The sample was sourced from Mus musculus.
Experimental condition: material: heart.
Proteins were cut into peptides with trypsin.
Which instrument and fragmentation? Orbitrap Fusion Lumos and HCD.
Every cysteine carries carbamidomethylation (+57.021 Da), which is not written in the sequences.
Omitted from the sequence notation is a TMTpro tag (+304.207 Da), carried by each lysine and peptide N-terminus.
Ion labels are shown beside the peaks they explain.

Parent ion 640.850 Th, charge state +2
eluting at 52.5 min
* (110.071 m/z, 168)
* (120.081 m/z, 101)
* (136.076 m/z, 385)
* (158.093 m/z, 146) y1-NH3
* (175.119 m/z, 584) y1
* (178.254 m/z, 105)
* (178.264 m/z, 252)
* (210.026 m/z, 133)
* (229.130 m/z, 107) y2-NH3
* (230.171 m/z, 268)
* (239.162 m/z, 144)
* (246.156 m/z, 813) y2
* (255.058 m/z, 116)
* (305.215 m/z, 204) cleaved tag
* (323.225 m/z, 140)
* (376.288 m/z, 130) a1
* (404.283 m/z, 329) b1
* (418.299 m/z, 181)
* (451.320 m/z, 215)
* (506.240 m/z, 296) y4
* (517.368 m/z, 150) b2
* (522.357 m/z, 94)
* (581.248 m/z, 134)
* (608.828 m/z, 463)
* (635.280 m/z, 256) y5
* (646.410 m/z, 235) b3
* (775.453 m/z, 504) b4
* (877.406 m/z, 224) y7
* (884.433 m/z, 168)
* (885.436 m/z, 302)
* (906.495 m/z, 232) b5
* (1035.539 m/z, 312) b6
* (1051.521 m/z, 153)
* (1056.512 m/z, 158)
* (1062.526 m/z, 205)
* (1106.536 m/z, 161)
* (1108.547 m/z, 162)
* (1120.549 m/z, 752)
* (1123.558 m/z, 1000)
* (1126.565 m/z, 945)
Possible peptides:
* VLEEMEAR, probability 99%
Formula: C48[13C]7H94N12[15N]2O18S
Calculated monoisotopic mass: 1279.6767 Da
Residues whose order the peaks leave open: none